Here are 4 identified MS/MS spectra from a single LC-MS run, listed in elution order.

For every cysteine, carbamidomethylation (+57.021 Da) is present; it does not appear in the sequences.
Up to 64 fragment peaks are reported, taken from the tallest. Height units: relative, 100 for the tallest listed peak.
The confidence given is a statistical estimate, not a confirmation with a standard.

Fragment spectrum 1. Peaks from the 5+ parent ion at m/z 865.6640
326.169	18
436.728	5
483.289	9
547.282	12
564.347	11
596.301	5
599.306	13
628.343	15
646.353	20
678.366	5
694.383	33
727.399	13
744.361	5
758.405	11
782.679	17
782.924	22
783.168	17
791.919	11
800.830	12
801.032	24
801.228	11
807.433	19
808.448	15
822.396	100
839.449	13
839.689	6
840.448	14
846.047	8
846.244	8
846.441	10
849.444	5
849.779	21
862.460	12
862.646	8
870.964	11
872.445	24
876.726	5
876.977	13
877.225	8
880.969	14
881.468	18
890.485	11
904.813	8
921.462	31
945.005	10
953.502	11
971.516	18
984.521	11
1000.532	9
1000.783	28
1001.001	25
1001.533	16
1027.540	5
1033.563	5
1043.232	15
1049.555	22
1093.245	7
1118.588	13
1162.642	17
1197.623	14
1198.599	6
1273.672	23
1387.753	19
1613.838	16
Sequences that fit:
1) VPEPGYTKVPEPGSIKVPDQGFIKFPEPGAIKVPEQGYTK (0.90)
Assigned peaks: 596.301 is y5; 822.396 is y7; 921.462 is y8; 1049.555 is y9; 1162.642 is y10; 1387.753 is y13; 694.383 is y13²⁺; 1613.838 is y15; 807.433 is y15²⁺; 880.969 is y16²⁺; 945.005 is y17²⁺; 1273.672 is y23²⁺; 849.444 is y23³⁺; 1043.232 is y29³⁺; 1118.588 is y31³⁺; 326.169 is b3; 744.361 is b7; 872.445 is b8; 436.728 is b8²⁺; 971.516 is b9; 1197.623 is b11; 599.306 is b11²⁺; 840.448 is b16²⁺; 953.502 is b9-H2O; 881.468 is b17-NH3²⁺; 483.289 is internal PGSIK; 547.282 is internal PGYTK; 646.353 is internal PGYTKV

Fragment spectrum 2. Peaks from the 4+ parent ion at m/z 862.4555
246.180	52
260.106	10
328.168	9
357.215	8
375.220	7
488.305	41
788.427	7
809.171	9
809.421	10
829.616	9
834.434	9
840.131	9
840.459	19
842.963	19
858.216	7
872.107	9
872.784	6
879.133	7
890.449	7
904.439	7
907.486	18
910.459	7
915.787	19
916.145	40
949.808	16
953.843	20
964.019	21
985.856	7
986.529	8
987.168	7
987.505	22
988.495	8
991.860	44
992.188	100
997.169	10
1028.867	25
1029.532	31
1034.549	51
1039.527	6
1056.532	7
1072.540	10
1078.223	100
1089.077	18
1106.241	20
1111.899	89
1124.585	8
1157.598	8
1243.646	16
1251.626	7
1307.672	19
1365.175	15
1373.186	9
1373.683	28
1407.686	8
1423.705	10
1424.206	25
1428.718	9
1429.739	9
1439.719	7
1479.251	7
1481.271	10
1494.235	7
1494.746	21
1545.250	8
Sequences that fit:
1) ITMQNLNDRLASYLEKVRALEEANADLEVK (0.99)
Assigned peaks: 246.180 is y2; 375.220 is y3; 488.305 is y4; 788.427 is y7; 988.495 is y9; 842.963 is y15²⁺; 907.486 is y16²⁺; 964.019 is y17²⁺; 1089.077 is y19²⁺; 1124.585 is y20²⁺; 916.145 is y24³⁺; 953.843 is y25³⁺; 991.860 is y26³⁺; 1034.549 is y27³⁺; 1078.223 is y28³⁺; 1111.899 is y29³⁺; 987.168 is b26³⁺; 357.215 is y3-H2O; 1307.672 is y23-H2O²⁺; 328.168 is b3-H2O; 986.529 is b17-H2O²⁺; 260.106 is internal MQ; 987.505 is b26³⁺ M+1; 992.188 is y26³⁺ M+1

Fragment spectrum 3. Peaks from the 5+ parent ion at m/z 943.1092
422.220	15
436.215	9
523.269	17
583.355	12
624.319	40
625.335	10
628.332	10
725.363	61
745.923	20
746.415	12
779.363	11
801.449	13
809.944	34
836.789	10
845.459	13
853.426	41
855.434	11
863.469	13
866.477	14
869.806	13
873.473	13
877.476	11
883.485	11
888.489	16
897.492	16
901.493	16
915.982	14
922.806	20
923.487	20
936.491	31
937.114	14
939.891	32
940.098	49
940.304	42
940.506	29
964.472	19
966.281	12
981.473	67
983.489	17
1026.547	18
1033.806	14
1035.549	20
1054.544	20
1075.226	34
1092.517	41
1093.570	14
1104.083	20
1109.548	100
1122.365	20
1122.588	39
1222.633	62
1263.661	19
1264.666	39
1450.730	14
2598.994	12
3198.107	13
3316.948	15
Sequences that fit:
1) LLNNKFASFIDKVQFLEQQNKVLETKWNLLQQQTTTTSSK (0.90)
Assigned peaks: 422.220 is y4; 523.269 is y5; 624.319 is y6; 725.363 is y7; 853.426 is y8; 981.473 is y9; 1109.548 is y10; 1222.633 is y11; 583.355 is b5; 801.449 is b7; 888.489 is b8; 1035.549 is b9; 1263.661 is b11; 745.923 is b13²⁺; 809.944 is b14²⁺; 883.485 is b15²⁺; 964.472 is y9-NH3; 1092.517 is y10-NH3; 873.473 is y15-H2O²⁺

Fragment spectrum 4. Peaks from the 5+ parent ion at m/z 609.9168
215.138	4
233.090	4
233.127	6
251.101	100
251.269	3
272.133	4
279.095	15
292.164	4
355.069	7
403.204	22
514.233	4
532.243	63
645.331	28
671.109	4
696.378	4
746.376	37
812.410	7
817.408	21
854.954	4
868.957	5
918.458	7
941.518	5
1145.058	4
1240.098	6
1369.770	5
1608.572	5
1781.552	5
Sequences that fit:
1) DYSPYYKTIEELRDKILTATIENNR (0.90)
Assigned peaks: 403.204 is y3; 532.243 is y4; 645.331 is y5; 746.376 is y6; 817.408 is y7; 918.458 is y8; 279.095 is b2; 272.133 is y2-NH3; 514.233 is y4-H2O; 251.101 is a2; 215.138 is internal TI; 292.164 is internal YK

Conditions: Derived from Homo sapiens. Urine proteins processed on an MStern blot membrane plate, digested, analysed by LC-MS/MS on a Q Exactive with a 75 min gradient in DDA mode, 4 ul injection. Sample conditions: material: urine; method: MStern blot, Q Exactive, 75 min gradient, DDA. Enzyme used for proteolysis: trypsin. Fragmentation: HCD.